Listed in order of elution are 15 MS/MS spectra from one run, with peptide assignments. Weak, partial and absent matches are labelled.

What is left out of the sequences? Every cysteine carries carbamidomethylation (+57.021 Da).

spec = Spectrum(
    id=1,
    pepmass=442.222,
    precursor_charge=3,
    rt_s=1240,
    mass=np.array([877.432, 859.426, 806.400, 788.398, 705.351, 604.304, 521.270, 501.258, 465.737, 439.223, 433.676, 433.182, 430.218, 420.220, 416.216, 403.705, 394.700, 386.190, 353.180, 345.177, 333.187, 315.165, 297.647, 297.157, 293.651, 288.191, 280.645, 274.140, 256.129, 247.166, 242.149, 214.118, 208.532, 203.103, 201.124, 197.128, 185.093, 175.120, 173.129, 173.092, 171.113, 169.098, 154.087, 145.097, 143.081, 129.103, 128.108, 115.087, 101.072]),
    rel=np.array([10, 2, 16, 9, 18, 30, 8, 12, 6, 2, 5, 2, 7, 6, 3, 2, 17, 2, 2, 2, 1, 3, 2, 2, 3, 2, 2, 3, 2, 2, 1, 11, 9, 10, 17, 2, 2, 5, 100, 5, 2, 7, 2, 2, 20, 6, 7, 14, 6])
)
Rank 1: no peptide assigned

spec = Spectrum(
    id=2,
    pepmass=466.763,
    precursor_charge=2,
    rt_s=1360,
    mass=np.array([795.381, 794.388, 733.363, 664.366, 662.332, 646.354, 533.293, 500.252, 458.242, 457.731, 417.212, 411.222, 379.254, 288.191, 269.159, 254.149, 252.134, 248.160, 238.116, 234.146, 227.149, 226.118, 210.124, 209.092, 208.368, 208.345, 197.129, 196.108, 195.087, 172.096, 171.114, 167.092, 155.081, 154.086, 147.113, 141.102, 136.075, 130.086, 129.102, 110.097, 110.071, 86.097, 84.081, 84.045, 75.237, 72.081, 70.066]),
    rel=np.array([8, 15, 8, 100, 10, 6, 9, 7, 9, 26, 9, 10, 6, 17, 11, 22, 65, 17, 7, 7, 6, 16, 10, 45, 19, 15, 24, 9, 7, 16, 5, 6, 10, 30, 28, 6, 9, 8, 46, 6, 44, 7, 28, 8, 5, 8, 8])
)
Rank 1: KAGEWLTK, 0.40 or PVGGFQSLK, 0.20 or something else, 0.40
Peak annotations for the first candidate:
m/z 147.113: y1
m/z 248.160: y2
m/z 129.102: y1-H2O
m/z 130.086: y1-NH3
m/z 458.242: p-NH3 2+
m/z 84.045: immonium E-H2O
m/z 84.081: immonium K-NH3
m/z 86.097: immonium L/I

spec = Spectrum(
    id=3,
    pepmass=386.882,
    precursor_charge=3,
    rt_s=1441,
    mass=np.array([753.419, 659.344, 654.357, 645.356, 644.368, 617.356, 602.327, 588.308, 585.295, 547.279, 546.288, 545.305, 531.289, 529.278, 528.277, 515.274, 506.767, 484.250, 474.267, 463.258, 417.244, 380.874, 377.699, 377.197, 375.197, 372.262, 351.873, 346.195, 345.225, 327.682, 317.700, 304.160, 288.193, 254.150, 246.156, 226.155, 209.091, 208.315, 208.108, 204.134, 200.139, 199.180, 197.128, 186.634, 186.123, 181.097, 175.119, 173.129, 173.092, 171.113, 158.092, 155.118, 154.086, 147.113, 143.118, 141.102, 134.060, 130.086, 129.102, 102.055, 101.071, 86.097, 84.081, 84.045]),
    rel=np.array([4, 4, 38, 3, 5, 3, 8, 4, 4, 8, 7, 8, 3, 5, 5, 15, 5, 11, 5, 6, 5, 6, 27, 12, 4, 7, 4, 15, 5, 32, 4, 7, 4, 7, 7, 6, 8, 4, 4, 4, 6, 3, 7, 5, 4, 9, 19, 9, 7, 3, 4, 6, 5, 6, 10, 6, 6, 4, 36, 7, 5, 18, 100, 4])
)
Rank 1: not identified

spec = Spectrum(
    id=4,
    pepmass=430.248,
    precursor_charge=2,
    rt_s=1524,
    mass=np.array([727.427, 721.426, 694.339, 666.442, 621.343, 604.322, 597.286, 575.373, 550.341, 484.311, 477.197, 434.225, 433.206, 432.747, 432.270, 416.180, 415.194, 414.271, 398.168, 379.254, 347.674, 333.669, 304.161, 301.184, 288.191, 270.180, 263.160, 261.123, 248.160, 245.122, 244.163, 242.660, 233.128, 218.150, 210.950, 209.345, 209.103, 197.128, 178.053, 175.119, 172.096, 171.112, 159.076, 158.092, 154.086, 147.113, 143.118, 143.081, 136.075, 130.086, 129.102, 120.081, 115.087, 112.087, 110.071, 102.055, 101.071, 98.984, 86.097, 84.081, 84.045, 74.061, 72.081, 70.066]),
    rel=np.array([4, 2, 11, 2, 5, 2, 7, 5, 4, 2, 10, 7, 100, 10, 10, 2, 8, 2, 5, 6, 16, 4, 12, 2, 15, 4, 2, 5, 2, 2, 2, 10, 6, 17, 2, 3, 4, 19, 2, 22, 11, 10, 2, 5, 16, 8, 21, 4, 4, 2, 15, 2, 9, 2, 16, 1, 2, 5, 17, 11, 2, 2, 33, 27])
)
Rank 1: unassigned

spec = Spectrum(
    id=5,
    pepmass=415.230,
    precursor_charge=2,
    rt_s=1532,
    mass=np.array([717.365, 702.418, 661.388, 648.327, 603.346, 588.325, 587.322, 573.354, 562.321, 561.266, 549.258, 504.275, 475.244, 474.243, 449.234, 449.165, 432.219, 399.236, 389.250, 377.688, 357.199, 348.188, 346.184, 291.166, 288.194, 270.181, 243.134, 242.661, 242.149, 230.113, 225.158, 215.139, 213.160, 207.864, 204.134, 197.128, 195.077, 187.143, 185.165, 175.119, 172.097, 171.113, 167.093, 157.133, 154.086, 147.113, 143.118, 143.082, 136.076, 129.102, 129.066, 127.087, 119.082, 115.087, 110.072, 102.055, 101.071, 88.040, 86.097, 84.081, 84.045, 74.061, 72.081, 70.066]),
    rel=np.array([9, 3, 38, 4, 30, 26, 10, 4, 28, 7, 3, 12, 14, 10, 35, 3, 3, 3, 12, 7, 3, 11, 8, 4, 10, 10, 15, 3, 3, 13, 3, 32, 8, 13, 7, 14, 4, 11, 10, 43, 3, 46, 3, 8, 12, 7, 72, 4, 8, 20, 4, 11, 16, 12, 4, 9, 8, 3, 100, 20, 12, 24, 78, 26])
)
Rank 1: LEIQGNR, 0.25 or something else, 0.75
Peak annotations:
m/z 175.119: y1
m/z 346.184: y3
m/z 474.243: y4
m/z 587.322: y5
m/z 243.134: b2
m/z 215.139: a2
m/z 84.045: immonium E-H2O
m/z 86.097: immonium L/I
m/z 101.071: immonium Q
m/z 102.055: immonium E

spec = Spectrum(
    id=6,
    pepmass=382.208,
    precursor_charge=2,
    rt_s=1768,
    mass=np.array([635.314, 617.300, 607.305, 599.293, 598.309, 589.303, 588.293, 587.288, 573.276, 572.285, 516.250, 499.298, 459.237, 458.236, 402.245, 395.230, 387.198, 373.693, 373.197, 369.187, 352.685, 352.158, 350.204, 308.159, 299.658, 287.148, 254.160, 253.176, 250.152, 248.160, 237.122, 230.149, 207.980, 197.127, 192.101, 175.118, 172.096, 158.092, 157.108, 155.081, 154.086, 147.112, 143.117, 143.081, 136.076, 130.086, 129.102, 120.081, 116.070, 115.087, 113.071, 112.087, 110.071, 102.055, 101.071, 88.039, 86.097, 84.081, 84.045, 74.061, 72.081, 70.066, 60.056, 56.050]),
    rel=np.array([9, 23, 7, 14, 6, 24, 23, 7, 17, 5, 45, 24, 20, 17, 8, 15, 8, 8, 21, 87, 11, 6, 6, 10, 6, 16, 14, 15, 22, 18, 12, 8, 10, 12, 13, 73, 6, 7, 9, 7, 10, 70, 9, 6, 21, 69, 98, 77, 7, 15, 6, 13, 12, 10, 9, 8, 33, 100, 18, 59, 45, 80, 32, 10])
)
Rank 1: none found

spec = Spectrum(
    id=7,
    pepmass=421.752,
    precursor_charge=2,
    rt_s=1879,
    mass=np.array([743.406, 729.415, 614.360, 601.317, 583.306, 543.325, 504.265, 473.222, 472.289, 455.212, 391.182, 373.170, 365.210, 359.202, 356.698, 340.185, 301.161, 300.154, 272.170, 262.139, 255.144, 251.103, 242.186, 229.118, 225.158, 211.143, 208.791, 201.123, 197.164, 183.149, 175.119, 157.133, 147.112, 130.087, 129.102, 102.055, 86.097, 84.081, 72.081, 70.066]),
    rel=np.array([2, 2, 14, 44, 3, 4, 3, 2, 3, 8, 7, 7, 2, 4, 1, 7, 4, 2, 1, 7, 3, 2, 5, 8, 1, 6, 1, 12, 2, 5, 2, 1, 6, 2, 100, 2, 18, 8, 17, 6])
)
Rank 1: IPEKDLK, 0.80 or something else, 0.20
Peak annotations:
m/z 147.112: y1
m/z 729.415: y6
m/z 365.210: y6 2+
m/z 211.143: b2
m/z 340.185: b3
m/z 583.306: b5
m/z 129.102: y1-H2O
m/z 130.087: y1-NH3
m/z 242.186: y2-H2O
m/z 356.698: y6-NH3 2+
m/z 183.149: a2
m/z 373.170: internal-EKD
m/z 70.066: immonium P
m/z 84.081: immonium K-NH3
m/z 86.097: immonium L/I
m/z 102.055: immonium E

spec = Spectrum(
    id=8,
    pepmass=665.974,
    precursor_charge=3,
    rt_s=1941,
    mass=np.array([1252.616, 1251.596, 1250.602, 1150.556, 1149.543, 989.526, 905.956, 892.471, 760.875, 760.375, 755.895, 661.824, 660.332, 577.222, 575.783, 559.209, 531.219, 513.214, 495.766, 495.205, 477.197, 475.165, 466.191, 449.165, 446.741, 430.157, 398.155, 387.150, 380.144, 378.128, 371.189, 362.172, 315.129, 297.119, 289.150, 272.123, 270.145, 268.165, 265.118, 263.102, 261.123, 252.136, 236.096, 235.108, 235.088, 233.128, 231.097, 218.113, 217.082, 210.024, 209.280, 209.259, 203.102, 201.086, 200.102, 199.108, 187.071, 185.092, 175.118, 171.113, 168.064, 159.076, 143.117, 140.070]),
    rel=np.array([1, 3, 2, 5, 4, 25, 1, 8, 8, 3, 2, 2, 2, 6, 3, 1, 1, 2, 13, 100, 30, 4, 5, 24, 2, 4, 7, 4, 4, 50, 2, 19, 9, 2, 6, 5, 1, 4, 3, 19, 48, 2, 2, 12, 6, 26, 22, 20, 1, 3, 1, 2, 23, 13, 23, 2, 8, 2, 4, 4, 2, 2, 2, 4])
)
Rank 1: none found

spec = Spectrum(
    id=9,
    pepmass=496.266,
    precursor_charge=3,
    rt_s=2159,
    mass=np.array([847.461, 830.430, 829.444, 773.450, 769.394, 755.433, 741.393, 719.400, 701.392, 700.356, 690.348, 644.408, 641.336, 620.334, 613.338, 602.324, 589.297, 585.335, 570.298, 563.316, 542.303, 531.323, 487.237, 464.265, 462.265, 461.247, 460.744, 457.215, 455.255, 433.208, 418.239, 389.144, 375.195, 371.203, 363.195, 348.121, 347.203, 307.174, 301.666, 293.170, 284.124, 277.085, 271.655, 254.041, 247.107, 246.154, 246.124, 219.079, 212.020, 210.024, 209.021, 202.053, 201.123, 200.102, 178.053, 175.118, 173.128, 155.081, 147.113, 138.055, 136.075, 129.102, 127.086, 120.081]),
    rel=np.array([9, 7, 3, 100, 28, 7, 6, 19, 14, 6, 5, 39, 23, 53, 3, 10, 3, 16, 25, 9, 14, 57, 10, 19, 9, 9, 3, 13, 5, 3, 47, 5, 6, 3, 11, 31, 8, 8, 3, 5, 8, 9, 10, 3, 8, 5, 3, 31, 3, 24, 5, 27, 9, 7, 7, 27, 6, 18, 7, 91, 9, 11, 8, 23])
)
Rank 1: no peptide assigned

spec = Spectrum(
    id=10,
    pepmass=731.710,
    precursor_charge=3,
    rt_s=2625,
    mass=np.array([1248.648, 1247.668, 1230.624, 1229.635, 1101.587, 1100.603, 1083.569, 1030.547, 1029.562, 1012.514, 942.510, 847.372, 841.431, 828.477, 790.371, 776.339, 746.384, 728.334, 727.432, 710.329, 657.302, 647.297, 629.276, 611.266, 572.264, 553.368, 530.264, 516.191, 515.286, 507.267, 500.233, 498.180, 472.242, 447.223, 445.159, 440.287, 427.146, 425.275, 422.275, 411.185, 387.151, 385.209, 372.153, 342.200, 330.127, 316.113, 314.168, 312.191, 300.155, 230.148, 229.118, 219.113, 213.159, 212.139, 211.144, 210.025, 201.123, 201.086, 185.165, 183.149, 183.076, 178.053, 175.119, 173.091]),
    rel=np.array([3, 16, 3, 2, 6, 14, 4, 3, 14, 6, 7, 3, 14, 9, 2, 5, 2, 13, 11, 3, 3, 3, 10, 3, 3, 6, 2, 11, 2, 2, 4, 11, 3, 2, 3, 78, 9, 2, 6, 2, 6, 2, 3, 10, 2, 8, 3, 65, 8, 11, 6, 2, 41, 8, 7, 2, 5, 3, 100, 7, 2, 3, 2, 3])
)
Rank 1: unidentified

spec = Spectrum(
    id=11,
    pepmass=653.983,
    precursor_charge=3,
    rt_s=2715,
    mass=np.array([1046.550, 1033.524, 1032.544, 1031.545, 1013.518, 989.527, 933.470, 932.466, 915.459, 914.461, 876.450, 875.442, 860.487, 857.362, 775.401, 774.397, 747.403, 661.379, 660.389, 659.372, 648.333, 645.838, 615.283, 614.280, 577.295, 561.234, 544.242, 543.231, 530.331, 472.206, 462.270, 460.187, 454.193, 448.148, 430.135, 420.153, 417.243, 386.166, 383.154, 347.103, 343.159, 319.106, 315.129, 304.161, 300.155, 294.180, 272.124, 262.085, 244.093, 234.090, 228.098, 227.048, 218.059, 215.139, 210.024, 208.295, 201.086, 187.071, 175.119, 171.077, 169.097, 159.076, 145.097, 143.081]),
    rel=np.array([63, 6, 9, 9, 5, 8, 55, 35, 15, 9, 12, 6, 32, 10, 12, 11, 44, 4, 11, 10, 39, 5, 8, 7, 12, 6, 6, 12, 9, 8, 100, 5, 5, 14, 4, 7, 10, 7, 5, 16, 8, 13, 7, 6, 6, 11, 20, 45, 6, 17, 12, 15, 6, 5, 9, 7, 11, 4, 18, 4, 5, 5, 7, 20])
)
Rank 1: unidentified
A peptide near this m/z would explain some peaks: AAEAEAAGADAVGTDELIER (3+), giving b2 143.081, y1 175.119, b3 272.124, y2 304.161, b4 343.159, y3 417.243, b5 472.206, y4 530.331, b7 614.280, y5 659.372, y6 774.397, b10 857.362, y7 875.442, y8 932.466

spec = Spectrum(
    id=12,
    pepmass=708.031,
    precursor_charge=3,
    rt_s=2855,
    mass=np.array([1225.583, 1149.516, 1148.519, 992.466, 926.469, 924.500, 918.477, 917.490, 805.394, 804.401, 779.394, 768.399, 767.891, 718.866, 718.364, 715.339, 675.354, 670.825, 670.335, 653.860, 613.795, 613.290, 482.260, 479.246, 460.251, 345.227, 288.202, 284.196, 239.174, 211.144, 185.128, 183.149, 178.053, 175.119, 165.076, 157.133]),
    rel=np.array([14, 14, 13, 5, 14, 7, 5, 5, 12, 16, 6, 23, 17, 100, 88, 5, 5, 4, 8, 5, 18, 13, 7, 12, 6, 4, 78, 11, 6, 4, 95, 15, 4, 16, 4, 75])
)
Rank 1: no confident match

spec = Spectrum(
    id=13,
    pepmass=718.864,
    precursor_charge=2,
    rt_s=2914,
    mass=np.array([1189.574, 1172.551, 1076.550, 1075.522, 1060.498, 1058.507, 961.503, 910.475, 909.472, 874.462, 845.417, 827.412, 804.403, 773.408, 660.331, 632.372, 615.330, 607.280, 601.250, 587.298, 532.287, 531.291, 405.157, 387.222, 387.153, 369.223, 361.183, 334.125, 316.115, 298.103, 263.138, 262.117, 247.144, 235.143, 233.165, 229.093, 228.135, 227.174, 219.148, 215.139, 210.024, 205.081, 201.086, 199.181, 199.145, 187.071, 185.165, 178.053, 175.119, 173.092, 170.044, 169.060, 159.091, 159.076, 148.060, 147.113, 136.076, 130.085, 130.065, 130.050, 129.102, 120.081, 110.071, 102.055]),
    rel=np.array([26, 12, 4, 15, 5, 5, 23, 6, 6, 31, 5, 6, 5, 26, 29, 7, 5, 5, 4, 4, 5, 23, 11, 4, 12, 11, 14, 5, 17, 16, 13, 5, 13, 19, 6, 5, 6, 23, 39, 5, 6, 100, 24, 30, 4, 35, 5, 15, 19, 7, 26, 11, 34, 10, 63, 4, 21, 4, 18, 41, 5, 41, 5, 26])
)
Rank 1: unidentified

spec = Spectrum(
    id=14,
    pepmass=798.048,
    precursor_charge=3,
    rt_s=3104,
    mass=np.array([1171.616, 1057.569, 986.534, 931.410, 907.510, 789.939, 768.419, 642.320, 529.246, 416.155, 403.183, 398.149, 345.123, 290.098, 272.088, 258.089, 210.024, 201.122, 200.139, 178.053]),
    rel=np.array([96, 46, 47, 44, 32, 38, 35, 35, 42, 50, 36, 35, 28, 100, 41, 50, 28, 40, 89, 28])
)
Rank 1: not identified

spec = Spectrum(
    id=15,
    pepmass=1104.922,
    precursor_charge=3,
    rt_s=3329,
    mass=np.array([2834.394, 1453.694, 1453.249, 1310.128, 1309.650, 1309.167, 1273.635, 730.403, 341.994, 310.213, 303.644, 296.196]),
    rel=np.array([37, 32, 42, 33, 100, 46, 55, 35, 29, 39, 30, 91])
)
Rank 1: IPVVSTVAPDVDGVVHNVNADTAAGALAAALGAEK, 0.60 or something else, 0.40
Peak annotations:
m/z 730.403: y8
m/z 1273.635: y27 2+
m/z 1309.167: y28 2+
m/z 310.213: b3
m/z 296.196: internal-PVV

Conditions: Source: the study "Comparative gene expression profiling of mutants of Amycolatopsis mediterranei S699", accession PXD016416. The origin of the sample is Amycolatopsis mediterranei S699. The sample: material: cells. The digesting enzyme was trypsin. Instrument | Q Exactive.